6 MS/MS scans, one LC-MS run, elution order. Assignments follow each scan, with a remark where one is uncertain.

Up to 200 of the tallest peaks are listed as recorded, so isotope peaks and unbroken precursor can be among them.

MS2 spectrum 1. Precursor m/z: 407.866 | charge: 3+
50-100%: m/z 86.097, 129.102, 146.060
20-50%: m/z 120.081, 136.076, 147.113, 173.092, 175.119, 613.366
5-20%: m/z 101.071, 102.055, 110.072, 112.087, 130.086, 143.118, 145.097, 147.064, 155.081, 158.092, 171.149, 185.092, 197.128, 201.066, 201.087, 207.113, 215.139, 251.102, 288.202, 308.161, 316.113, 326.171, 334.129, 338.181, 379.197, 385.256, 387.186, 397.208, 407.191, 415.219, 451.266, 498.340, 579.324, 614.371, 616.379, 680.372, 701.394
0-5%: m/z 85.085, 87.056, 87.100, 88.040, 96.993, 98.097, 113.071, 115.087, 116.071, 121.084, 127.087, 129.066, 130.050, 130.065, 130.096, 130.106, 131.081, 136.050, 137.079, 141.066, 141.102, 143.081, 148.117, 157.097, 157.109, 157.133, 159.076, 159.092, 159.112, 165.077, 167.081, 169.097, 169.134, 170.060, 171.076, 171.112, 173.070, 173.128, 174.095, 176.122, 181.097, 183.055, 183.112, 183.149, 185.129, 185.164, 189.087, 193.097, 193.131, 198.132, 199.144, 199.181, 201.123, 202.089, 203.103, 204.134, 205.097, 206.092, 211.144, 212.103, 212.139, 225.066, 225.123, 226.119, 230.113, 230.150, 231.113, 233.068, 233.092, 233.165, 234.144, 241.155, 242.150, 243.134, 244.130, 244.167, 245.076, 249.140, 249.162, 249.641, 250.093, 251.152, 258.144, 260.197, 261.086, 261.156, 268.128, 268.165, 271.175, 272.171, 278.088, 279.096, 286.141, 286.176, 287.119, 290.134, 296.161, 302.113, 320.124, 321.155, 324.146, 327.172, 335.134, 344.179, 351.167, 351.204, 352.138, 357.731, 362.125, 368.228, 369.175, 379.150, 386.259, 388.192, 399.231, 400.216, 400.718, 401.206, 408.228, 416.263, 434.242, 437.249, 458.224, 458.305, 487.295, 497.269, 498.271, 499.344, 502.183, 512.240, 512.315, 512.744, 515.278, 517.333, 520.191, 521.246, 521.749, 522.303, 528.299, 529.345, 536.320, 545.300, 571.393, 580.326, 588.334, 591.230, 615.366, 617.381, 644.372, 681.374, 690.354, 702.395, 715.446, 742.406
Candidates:
* TTSQREGNSGGK	30%
Observed mass: 1220.576 Da
Assigned peaks:
mz,ion
87.056,imm(N)
101.071,imm(Q)
102.055,imm(E)
112.087,imm(R-NH3)
129.102,y1-H2O
130.086,y1-NH3
131.081,y3++
147.113,y1
148.117,y1 isotope
185.092,b2-H2O
203.103,b2
204.134,y2
244.130,y3-NH3
261.156,y3
290.134,b3
458.224,y9-NH3++

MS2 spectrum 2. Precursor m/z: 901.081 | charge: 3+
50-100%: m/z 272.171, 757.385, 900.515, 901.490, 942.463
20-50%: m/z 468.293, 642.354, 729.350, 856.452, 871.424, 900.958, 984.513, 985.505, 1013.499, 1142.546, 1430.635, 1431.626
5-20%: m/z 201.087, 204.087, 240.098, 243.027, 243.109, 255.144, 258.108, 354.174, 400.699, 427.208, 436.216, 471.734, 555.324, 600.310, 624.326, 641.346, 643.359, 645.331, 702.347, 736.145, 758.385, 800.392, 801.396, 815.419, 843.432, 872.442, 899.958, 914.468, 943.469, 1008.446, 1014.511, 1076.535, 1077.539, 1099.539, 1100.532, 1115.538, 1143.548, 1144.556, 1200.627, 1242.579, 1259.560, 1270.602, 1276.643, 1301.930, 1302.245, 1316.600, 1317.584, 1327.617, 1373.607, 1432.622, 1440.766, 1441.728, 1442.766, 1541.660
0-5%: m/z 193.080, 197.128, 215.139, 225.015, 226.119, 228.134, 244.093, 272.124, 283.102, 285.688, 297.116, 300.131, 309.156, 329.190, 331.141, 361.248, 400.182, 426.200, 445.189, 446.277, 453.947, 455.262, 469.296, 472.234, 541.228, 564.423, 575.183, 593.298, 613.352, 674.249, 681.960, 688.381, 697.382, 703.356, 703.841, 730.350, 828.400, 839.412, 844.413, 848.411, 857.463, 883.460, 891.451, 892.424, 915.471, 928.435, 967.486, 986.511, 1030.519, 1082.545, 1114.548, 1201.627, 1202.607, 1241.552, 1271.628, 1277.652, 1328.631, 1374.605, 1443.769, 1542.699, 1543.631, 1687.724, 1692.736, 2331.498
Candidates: no peptide assigned
Observed mass: 2700.221 Da

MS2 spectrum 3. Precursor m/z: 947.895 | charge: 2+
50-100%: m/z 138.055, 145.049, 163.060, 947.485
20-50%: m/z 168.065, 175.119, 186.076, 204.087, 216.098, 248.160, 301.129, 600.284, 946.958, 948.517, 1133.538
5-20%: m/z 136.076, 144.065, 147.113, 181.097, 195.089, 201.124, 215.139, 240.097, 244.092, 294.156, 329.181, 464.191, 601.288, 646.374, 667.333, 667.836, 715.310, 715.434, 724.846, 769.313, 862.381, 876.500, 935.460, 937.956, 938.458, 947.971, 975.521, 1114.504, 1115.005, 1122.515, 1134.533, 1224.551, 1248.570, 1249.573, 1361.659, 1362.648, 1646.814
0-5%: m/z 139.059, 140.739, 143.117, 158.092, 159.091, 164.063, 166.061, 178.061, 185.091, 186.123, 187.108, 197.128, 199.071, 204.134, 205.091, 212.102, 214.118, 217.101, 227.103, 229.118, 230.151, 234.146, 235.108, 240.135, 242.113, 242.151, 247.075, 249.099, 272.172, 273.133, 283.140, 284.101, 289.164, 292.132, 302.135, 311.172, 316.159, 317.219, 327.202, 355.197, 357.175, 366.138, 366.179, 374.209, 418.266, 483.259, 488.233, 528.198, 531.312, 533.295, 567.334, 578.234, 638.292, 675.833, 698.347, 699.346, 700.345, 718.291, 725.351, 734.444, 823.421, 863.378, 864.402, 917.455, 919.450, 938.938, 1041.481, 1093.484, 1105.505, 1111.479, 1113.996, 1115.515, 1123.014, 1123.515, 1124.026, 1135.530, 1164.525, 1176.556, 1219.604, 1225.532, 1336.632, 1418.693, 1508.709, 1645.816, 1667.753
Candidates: unidentified
Observed mass: 1893.775 Da

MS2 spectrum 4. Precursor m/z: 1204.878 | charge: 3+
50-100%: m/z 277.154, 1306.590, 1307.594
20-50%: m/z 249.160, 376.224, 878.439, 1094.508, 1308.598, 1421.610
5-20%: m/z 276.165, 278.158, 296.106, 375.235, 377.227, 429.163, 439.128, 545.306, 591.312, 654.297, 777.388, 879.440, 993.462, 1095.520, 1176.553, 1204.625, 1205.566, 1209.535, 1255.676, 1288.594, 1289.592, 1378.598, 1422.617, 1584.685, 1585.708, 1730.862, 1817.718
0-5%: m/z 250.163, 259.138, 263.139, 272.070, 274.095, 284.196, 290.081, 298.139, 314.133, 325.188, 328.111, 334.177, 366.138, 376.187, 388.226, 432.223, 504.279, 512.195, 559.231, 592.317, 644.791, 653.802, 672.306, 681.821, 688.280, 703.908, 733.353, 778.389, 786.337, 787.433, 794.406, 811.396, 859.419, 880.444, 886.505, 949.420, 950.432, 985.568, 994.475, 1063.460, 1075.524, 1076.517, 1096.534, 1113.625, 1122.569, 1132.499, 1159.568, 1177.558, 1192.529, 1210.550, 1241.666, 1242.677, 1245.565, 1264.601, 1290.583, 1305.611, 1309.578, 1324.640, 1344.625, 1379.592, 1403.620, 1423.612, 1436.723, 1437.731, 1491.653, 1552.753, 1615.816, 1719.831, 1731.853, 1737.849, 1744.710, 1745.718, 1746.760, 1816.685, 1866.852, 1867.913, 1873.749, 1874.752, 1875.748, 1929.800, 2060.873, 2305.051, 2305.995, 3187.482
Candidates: unassigned
Observed mass: 3611.612 Da

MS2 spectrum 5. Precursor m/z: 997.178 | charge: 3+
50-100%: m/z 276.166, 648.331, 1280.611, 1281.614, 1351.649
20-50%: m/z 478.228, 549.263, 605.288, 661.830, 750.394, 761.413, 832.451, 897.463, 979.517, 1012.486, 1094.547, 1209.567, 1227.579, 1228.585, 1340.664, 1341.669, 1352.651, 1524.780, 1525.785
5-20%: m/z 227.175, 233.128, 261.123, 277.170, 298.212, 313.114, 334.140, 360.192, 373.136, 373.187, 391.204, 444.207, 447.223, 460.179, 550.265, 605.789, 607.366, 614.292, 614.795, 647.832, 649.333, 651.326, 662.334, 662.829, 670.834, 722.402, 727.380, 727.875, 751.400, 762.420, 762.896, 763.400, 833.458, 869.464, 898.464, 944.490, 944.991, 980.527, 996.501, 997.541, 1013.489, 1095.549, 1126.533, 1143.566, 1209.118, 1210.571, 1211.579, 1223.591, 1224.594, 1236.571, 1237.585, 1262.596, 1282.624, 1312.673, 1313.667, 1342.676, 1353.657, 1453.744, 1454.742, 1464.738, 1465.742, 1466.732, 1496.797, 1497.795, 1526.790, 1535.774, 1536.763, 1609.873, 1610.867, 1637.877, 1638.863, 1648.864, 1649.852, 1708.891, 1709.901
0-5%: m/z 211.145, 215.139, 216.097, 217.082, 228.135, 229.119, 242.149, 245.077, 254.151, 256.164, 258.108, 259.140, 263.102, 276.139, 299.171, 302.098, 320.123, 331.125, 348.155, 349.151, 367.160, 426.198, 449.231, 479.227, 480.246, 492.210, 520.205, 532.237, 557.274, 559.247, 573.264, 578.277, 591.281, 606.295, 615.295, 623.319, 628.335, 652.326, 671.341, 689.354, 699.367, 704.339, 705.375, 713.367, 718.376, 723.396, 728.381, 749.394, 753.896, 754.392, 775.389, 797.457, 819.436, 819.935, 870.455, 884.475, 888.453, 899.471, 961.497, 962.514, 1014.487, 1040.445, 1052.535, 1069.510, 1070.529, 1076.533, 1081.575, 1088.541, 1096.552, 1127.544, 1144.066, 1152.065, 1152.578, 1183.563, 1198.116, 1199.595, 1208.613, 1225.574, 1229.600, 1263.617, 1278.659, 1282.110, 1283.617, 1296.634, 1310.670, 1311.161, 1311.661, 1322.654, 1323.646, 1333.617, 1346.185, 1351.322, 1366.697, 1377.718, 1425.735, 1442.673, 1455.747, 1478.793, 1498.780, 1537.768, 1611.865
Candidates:
* ALNAGFIQATDYVEIWQAYLDYLRR	75%
Observed mass: 2988.512 Da
Assigned peaks:
mz,ion
299.171,b3
557.274,b6-NH3
607.366,y4
705.375,y5-NH3
722.402,y5
869.464,b9-NH3
944.490,y14++
944.991,y14++ isotope
1052.535,y16++
1143.566,y18-NH3++
1144.066,y18-NH3++ isotope
1152.065,y18++
1199.595,y19-H2O++
1208.613,y19++
1209.118,y19++ isotope
1310.670,y21++
1311.161,y21++ isotope
1311.661,y21++ 2nd isotope
1346.185,y22++
1366.697,y10-NH3
1478.793,y11-H2O
1496.797,y11
1497.795,y11 isotope

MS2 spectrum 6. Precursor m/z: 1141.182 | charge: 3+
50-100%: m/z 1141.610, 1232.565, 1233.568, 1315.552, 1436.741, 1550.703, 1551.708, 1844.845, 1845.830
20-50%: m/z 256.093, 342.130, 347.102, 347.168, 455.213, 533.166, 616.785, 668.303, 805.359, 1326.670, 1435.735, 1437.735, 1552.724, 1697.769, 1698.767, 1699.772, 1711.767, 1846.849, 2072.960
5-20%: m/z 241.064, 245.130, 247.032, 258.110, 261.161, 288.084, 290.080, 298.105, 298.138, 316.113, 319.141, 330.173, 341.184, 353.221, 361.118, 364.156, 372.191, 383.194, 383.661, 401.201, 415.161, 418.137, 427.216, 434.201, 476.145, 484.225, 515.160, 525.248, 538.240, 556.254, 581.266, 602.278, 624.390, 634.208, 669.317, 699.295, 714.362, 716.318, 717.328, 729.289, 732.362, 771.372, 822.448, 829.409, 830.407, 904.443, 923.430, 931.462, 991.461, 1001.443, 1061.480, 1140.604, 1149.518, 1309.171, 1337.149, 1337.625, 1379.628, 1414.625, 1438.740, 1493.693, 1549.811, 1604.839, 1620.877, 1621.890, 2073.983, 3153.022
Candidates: no reliable match
Observed mass: 3420.524 Da

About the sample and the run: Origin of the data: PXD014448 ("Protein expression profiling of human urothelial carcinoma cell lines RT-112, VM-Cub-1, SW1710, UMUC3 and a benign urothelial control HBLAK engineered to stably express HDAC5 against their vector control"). Origin (species): Homo sapiens. The study examines how stable lentiviral overexpression of HDAC5 changes the proteome of four urothelial carcinoma cell lines (RT112, VM-Cub-1, SW1710, UM-UC-3), each compared with its vector-only control. A benign immortalized urothelial cell line (HBLAK) with vector only was included as a non-cancerous reference. Recorded for this sample: strain: VM-CUB-1; material: cultured cells; genotype: empty vector control; health: urothelial carcinoma; medium: DMEM GlutaMAX with 10% fetal calf serum. The proteins were cleaved with trypsin. Mass spectrometer: Q Exactive. Fragmentation method: HCD.